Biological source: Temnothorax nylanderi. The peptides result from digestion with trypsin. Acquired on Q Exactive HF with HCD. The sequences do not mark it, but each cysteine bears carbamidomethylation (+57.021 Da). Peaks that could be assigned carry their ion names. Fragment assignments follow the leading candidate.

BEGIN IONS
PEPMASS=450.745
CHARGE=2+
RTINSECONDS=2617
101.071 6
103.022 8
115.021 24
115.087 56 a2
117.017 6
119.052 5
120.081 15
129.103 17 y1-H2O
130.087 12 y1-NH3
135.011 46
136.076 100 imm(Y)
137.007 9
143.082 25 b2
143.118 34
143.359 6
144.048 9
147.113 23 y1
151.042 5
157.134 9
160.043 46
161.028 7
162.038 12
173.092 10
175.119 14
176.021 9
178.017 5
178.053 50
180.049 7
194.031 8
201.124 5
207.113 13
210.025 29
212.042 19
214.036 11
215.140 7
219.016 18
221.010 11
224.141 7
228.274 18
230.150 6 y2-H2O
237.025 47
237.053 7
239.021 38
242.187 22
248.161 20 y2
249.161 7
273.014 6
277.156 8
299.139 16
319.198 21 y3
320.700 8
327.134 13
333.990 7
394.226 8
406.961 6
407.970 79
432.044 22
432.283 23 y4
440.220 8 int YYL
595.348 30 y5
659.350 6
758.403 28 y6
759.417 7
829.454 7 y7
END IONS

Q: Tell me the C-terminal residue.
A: K, that is, lysine.

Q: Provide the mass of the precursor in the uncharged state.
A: Taking the proton mass 1.00728 off the m/z and then multiplying by 2 gives 899.475 Da.

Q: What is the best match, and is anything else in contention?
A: AAYYLATK (very high, 99%)